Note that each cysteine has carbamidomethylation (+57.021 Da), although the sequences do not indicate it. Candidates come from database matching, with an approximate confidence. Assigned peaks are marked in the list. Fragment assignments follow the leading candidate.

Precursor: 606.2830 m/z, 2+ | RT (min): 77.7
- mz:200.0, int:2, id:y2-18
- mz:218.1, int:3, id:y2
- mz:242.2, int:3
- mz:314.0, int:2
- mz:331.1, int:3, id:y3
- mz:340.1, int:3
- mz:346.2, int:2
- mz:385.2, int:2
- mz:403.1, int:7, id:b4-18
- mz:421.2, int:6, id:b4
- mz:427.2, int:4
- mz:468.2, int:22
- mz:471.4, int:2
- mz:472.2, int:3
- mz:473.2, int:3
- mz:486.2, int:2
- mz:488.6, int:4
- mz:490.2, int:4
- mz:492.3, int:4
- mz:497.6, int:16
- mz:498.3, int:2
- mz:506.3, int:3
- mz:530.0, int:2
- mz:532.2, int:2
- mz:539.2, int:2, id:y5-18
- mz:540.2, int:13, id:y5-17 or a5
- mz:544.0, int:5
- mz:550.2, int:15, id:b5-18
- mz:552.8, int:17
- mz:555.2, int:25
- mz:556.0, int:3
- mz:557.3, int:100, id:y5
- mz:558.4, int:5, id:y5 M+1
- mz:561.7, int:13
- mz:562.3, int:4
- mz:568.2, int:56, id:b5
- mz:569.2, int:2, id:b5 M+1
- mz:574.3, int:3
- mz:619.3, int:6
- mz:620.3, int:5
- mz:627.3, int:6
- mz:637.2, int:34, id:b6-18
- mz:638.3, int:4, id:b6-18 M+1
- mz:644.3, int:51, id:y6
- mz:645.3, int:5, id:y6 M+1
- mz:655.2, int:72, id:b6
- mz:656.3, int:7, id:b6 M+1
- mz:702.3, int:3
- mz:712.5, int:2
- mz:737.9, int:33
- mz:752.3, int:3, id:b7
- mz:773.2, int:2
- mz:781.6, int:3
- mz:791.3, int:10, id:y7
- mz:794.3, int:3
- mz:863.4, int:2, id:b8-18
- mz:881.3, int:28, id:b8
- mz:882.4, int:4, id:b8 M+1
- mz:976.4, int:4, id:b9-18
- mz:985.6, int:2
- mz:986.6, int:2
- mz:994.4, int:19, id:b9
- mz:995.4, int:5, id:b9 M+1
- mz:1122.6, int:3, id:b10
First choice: FGSEFSPELQA [almost certain, 99%]
Mods: none
Formula: C55H78N12O19
Cleavages seen: 7 of 10
Protein match: Hemoglobin fetal subunit beta (P02081)
Residues: 117-127
Organism: Bos taurus
Peptide ends: one end was not made by the enzyme
Residues the ladder does not order: F1-E4

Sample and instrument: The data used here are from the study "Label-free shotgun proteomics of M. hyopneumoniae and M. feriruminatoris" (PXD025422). Species listed for the study: Mesomycoplasma hyopneumoniae 232 and Mycoplasma feriruminatoris. The sample: strain: 232; material: cells; medium: Hayflick medium without glucose with 0.5% sodium pyruvate; time: 48 h growth. Digestion protease: trypsin. Tandem mass spectra were obtained on LTQ Orbitrap Velos by means of CID fragmentation. Fragment masses are of low resolution, good to about 0.5 m/z.